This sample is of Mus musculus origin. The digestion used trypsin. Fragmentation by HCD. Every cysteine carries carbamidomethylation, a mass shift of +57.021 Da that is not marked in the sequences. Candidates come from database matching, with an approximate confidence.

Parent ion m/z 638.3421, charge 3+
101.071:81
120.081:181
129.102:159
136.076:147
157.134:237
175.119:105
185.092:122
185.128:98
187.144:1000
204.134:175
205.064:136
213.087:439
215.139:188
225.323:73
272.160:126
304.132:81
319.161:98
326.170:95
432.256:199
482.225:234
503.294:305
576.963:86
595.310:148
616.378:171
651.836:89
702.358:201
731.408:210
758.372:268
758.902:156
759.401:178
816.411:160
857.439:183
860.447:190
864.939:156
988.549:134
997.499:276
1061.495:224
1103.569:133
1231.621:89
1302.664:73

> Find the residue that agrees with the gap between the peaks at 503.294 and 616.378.
The spacing of 113.084 matches leucine or isoleucine (L/I), whose residue mass is 113.084.

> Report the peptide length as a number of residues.
18 residues.

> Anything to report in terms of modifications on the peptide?
Nope.

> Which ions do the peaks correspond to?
{"y1": 175.119, "y4": 432.256, "y5": 503.294, "y6": 616.378, "y7": 731.408, "y8": 860.447, "y9": 988.549, "y10": 1103.569, "y11": 1231.621, "y12": 1302.664, "y12^2": 651.836, "y13^2": 702.358, "y14^2": 758.902, "y15^2": 816.411, "y16^2": 864.939, "y16^3": 576.963, "b2": 185.128, "a2": 157.134, "int. IAS": 272.160, "int. PDL": 326.170, "immonium Q": 101.071, "y14^2 M+1": 759.401}

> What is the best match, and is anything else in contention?
#1 IAPDLTAQDKEDIASVAR: 90%